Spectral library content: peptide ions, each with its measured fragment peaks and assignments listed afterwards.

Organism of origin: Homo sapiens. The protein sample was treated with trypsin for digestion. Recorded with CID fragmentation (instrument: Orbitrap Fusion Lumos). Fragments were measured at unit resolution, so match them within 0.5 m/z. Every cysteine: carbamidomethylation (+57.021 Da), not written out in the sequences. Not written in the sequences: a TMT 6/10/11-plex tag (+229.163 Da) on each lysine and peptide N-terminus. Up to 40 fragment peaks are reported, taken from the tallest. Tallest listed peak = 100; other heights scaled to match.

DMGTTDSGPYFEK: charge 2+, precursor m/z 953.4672
345.17 -> I=14 "b_1"
376.27 -> I=11 "y_1"
476.20 -> I=7 "b_2"
505.27 -> I=9 "a_3 or y_2"
573.32 -> I=9
652.41 -> I=12 "y_3"
735.28 -> I=9 "b_5"
832.43 -> I=11 "b_6-H2O"
850.43 -> I=94 "b_6"
851.47 -> I=5 "b_6 isotope"
874.58 -> I=7
876.36 -> I=6
900.17 -> I=5
912.52 -> I=21 "y_5"
913.45 -> I=7 "y_5 isotope"
921.52 -> I=6
922.45 -> I=7
931.51 -> I=16
935.53 -> I=17
937.48 -> I=12 "b_7"
944.59 -> I=27 "precursor-H2O++"
969.57 -> I=14 "y_6"
994.46 -> I=10 "b_8"
1056.57 -> I=100 "y_7"
1057.45 -> I=13 "y_7 isotope"
1075.62 -> I=6
1171.63 -> I=11 "y_8"
1254.53 -> I=7 "b_10"
1272.55 -> I=14 "y_9"
1333.77 -> I=7
1373.67 -> I=8 "y_10"
1401.64 -> I=6 "b_11"
1430.65 -> I=8 "y_11"
1530.73 -> I=17 "b_12"
1561.72 -> I=13 "y_12"
1676.76 -> I=5
1747.85 -> I=8
1748.80 -> I=13
1749.71 -> I=6
1751.80 -> I=14
Assignment confidence: high

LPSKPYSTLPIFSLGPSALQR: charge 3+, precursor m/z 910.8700
343.21 -> I=13 "b_1"
616.45 -> I=9 "b_7++"
657.87 -> I=10
661.47 -> I=12
667.08 -> I=46 "b_8++"
671.38 -> I=14 "y_6"
701.70 -> I=8
709.55 -> I=20
710.40 -> I=9
714.58 -> I=14
723.64 -> I=100 "b_9++"
724.43 -> I=9
728.41 -> I=27 "y_7"
729.45 -> I=12 "y_7 isotope"
772.09 -> I=11 "b_10++"
828.74 -> I=27 "b_11++"
841.50 -> I=10 "y_8"
890.00 -> I=7
896.93 -> I=10
902.24 -> I=12 "b_12++"
928.50 -> I=17 "y_9"
929.60 -> I=7 "y_9 isotope"
936.91 -> I=10
945.86 -> I=18 "b_13++"
993.43 -> I=19
994.15 -> I=7
1002.20 -> I=11 "b_14++"
1030.90 -> I=21 "b_15++"
1075.58 -> I=18 "y_10"
1076.61 -> I=12 "y_10 isotope"
1103.67 -> I=7
1160.55 -> I=17
1188.66 -> I=8 "y_11"
1194.93 -> I=77 "y_20++"
1195.66 -> I=18
1285.69 -> I=56 "y_12"
1286.74 -> I=45 "y_12 isotope"
1287.67 -> I=18
1288.76 -> I=14
1445.80 -> I=7 "b_9"
Assignment confidence: high